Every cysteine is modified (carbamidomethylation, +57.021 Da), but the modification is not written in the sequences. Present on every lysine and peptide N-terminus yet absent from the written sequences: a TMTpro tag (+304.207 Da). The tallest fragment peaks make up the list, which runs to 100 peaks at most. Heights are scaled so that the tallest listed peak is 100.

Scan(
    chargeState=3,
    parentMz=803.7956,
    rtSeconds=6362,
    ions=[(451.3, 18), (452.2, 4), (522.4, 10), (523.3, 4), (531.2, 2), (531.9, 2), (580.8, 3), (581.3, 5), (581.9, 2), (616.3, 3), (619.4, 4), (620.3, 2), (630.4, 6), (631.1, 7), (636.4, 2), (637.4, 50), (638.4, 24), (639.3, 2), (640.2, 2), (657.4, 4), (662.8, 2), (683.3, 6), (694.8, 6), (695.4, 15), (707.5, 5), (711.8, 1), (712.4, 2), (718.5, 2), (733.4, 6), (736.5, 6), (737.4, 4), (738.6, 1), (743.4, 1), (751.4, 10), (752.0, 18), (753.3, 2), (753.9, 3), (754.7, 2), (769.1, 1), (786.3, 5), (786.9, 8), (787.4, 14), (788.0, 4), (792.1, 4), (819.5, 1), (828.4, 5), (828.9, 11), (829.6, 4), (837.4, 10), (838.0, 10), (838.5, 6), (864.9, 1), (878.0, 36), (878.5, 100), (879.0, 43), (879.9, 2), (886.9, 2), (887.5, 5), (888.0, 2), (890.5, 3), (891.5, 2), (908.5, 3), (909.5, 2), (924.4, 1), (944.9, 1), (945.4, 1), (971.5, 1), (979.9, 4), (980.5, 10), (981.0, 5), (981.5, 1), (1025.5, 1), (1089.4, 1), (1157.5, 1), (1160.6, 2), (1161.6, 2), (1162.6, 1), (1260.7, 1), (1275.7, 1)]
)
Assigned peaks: 451.3 -> y1 +K, 522.4 -> y2 +A, 637.4 -> y3 +D, 736.5 -> y4 +V, 908.5 -> y6 +AT, 580.8 -> b9^2+, 630.4 -> b10^2+ +V, 694.8 -> b11^2+ +E, 751.4 -> b12^2+ +L, 787.4 -> b13^2+ +A, 886.9 -> b15^2+ +TV, 980.5 -> b17^2+ +DA, 619.4 -> y3-H2O, 890.5 -> y6-H2O, 878.5 -> b15-H2O^2+, 828.9 -> b14-H2O^2+ or b14-NH3^2+, 837.4 -> y5 or b14^2+, 452.2 -> y1 M+1, 523.3 -> y2 M+1, 620.3 -> y3-H2O M+1, 638.4 -> y3 M+1, 891.5 -> y6-H2O M+1, 909.5 -> y6 M+1
First choice: DAGLSLEAVVELATVDAK
P(correct): 0.90
Mods: only the fixed ones
Formula: C94[13C]14H183N21[15N]4O35
Precursor mass error: -0.4 ppm
Cleavages seen: 9 of 17
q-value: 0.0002
Source protein: Aminotransferase (KY5_1773, A0A291Q4X3)
Position in protein: 42-59
Protein's organism: Streptomyces formicae
Precursor neutral mass: 2408.365 Da
Order taken from the database: D1-V9

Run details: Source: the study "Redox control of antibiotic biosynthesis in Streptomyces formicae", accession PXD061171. Organism(s): Streptomyces formicae. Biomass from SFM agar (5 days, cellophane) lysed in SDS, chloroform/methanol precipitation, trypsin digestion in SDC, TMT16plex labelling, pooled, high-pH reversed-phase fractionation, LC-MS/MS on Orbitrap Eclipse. The sample: material: whole-cell biomass; medium: SFM agar; time: 5 days growth. Proteolytic enzyme: trypsin. The peptide ions were fragmented by CID; the mass spectrometer was Orbitrap Eclipse. MS2 resolution: low (0.5 m/z tolerance).